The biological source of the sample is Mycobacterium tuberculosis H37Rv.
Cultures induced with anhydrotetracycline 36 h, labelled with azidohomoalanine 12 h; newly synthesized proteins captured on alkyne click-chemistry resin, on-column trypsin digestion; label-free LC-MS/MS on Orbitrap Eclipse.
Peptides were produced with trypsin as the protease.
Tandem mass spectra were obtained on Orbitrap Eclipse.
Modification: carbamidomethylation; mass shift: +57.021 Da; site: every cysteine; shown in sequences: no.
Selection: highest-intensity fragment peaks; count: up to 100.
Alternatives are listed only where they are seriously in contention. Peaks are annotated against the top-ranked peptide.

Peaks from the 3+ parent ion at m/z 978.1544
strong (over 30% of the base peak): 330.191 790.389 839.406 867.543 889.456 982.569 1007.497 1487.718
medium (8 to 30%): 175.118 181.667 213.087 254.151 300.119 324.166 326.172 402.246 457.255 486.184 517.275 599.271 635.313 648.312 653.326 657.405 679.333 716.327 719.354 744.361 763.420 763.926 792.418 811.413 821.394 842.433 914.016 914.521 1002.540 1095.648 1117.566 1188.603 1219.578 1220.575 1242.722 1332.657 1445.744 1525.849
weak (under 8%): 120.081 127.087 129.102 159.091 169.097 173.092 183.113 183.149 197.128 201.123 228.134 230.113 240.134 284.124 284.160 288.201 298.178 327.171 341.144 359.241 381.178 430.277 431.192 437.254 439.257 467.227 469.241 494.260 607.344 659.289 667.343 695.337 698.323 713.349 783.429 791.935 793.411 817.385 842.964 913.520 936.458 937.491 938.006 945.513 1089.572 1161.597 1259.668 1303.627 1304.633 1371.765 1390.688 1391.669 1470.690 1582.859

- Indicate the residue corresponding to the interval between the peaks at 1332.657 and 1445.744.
  With a residue mass of 113.084, leucine or isoleucine (L/I) matches the gap of 113.087.

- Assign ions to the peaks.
  175.118 → y1
402.246 → y3
517.275 → y4
648.312 → y5
719.354 → y6
790.389 → y7
889.456 → y8
1002.540 → y9
1117.566 → y10
1188.603 → y11
1303.627 → y12
1487.718 → y14
744.361 → y14++
324.166 → b3
437.254 → b4
653.326 → b6
327.171 → b6++
839.406 → b7
936.458 → b8
1007.497 → b9
1219.578 → b11
1332.657 → b12
1445.744 → b13
1470.690 → y14-NH3
169.097 → b2-H2O
635.313 → b6-H2O
821.394 → b7-H2O
811.413 → a7
284.124 → internal APD
298.178 → internal LPS
300.119 → internal PSD
326.172 → internal PDL
381.178 → internal PAPD
439.257 → internal PDLL
467.227 → internal HLTD
486.184 → internal PSDAD
494.260 → internal PAPDL
599.271 → internal PSDADL
607.344 → internal PAPDLL
159.091 → imm(W)
1220.575 → b11 iso1
1304.633 → y12 iso1

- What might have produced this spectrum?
  SVHLTDWPAPDLLPSDADLVAAMDQVR - 99%
Another precursor seems to contribute: VTATGPGEFLDPLGGLAALR [z=2] - b2 201.123, y2 288.201, y3 359.241, y4 430.277, y7 657.405, b8 713.349, y9 867.543, y10 982.569, y11 1095.648, y12 1242.722, y13 1371.765, y16 1582.859